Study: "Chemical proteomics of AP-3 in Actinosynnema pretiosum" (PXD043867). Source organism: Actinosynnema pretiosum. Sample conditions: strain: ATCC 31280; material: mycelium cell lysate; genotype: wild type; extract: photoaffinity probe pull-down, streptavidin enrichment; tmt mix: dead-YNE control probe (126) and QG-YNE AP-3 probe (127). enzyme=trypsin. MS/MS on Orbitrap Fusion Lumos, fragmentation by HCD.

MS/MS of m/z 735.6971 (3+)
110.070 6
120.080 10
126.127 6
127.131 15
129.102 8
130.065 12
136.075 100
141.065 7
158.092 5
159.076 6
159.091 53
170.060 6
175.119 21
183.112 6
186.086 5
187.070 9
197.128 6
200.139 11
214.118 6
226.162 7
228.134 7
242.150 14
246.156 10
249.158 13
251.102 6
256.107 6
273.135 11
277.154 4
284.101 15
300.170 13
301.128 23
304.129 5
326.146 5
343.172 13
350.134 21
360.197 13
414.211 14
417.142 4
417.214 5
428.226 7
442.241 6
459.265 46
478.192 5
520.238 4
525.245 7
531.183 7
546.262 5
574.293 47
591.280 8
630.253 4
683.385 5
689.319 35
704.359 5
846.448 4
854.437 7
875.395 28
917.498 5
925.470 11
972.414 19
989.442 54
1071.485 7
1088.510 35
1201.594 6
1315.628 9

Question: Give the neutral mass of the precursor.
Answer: With 1.00728 as the proton mass, (m/z − 1.00728) × 3 = 2204.069 Da.

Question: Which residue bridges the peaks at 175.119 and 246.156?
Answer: Gap 71.037: alanine (A), residue mass 71.037.

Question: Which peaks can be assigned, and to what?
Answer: y1 +R 175.119, y2 +A 246.156, y3 +N 360.197, y4 +V 459.265, y5 +D 574.293, y6 +D 689.319, y7 +W 875.395, y8 +N 989.442, y9 +V 1088.510, y10 +I 1201.594, y11 +N 1315.628, b2 +AD 187.070, b3 +Y 350.134, b5 +IG 520.238, b6 +A 591.280, b7 +L 704.359, y1-NH3 158.092, y3-NH3 343.172, y4-NH3 442.241, y8-NH3 972.414, y9-NH3 1071.485, a2 159.076, internal NA 186.086, internal NI-CO 200.139, internal VN 214.118, internal NI 228.134, internal IGA 242.150, internal YI-CO 249.158, internal WN-CO 273.135, internal YI 277.154, internal LW 300.170, internal WN 301.128, internal LWN 414.211, internal WDD 417.142, internal GALW 428.226, internal NWDD 531.183, imm. Y 136.075, imm. W 159.091

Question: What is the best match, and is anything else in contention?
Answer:
  ADYIGALWNIVNWDDVNAR, 99%

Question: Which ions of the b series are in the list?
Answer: b2, b3, b5, b6 and b7.

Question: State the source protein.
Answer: Superoxide dismutase (KCV87_18075, A0AA45L266), residues 175 to 193.